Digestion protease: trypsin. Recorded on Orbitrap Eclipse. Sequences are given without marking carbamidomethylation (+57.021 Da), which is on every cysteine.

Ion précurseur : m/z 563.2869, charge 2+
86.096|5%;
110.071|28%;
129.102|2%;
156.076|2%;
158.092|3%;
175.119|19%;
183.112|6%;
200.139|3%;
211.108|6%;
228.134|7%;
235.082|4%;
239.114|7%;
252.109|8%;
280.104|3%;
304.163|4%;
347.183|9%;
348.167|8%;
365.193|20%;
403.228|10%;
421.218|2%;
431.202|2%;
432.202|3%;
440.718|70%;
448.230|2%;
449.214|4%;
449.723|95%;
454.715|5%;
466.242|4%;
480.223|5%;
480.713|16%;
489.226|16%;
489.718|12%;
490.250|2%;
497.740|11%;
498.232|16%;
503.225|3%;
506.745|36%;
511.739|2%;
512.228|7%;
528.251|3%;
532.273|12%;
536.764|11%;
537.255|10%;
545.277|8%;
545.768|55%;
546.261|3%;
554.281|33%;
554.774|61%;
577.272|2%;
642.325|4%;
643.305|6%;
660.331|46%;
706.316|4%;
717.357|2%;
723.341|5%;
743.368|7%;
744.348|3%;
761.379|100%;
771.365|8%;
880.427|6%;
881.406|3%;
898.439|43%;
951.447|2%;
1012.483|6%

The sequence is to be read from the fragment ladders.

Neutral precursor mass: 1124.559 Da, from m/z 563.2869 at charge 2+.

Stepping through the y ions from the C-terminus, beginning from water plus a proton (19.018):
y1 175.119: +156.101 = R
y2 304.163: +129.044 = E
y3 403.228: +99.065 = V
y4 532.273: +129.045 = E
y5 660.331: +128.058 = Q
y6 761.379: +101.048 = T
y7 898.439: +137.060 = H
y8 1012.483: +114.044 = N
Subtracting the last y ion from MH+: 113.08 = L/I

b series | from N-terminus | start H+ (1.007):
b2 228.134: +227.127 = a gap that may be A + R, or L/I + N, or Q + V (this step gives no order)
b3 365.193: +137.059 = H
b4 466.242: +101.049 = T
b6 723.341: +257.099 = a gap that may be A + W, or C(+57.02) + P, or E + Q (this step gives no order)
b8 951.447: +228.106 = a gap that may be D + L/I, or E + V, or M + P (this step gives no order)
Final b -> MH+ less water: 156.11 = R

Result: LNHTQEVER, 1124.557 Da (calculated). These steps cannot tell L from I.

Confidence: 99%
Annotated peaks:
mz,ion
86.096,imm(L/I)
110.071,imm(H)
158.092,y1-NH3
175.119,y1
200.139,a2
211.108,b2-NH3
228.134,b2
239.114,int. HT
252.109,int. NH
304.163,y2
347.183,b3-H2O
348.167,b3-NH3
365.193,b3
403.228,y3
440.718,y7-H2O++
448.230,b4-H2O
449.214,b4-NH3
449.723,y7++
466.242,b4
497.740,y8-H2O++
498.232,y8-NH3++
506.745,y8++
532.273,y4
554.281,parent-H2O++
554.774,parent-NH3++
577.272,b5-NH3
642.325,y5-H2O
643.305,y5-NH3
660.331,y5
706.316,b6-NH3
723.341,b6
743.368,y6-H2O
744.348,y6-NH3
761.379,y6
880.427,y7-H2O
881.406,y7-NH3
898.439,y7
951.447,b8
1012.483,y8